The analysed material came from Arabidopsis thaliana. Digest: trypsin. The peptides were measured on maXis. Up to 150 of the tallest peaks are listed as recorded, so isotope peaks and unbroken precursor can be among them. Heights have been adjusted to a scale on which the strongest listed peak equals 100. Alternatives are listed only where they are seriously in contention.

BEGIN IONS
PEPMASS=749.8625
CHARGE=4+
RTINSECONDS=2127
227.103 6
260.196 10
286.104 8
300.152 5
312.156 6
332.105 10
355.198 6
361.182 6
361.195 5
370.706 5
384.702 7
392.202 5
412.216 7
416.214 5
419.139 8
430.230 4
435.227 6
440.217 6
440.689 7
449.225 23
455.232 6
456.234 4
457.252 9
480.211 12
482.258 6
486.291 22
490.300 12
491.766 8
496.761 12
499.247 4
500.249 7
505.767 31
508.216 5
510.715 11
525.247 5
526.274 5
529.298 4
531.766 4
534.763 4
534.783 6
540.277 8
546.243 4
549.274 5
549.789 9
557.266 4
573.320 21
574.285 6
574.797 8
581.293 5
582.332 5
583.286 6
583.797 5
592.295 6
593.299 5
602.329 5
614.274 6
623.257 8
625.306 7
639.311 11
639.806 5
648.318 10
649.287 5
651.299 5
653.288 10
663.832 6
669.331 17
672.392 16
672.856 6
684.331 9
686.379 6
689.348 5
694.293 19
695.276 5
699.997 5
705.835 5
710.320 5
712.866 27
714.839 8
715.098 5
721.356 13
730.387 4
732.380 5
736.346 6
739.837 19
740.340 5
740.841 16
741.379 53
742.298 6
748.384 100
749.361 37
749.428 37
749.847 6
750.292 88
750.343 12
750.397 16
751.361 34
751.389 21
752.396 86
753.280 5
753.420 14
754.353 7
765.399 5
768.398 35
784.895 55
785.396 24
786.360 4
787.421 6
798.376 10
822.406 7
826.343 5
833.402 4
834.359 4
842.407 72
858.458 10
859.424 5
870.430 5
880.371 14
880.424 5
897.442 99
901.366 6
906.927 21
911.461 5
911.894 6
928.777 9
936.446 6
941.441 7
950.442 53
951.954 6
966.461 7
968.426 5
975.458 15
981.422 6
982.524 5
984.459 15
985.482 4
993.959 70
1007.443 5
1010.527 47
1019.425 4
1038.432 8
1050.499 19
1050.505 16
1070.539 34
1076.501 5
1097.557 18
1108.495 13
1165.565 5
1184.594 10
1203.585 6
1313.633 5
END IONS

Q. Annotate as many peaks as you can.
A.
mz,ion
260.196,y2
486.291,y4
573.320,y5
672.392,y6
787.421,y7
858.458,y8
1070.539,y10
712.866,y13^2
741.379,y14^2
784.895,y15^2
842.407,y16^2
906.927,y17^2
950.442,y18^2
993.959,y19^2
1050.505,y20^2
966.461,y27^3
457.252,b4
669.331,b6
768.398,b7
384.702,b7^2
897.442,b8
449.225,b8^2
1010.527,b9
505.767,b9^2
1097.557,b10
1184.594,b11
1313.633,b12
714.839,b13^2
732.380,y14-H2O^2
833.402,y16-H2O^2
941.441,y18-H2O^2
880.424,b8-NH3
496.761,b9-H2O^2
540.277,b10-H2O^2
583.797,b11-H2O^2
648.318,b12-H2O^2
705.835,b13-H2O^2
227.103,internal-PE
312.156,internal-PDV
355.198,internal-PEK
412.216,internal-GPEK
419.139,internal-SSED
455.232,internal-NSRP
785.396,y15^2 13C

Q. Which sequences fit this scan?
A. VNSRPDVELSSEDSGPEKPDADVSPEIK (0.99)

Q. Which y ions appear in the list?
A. y2, y4, y5, y6, y7, y8, y10, y13, y14, y15, y16, y17, y18, y19, y20 and y27.

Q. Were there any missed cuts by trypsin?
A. None.

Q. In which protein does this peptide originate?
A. folate gamma-glutamyl hydrolase (AT9943_LOCUS5850, A0A7G2E3Y8), residues 334 to 361 (shared; other genes: 4).

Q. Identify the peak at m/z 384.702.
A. At m/z 384.702: b7^2, corresponding to the first 7 residues (VNSRPDV), charge 2+.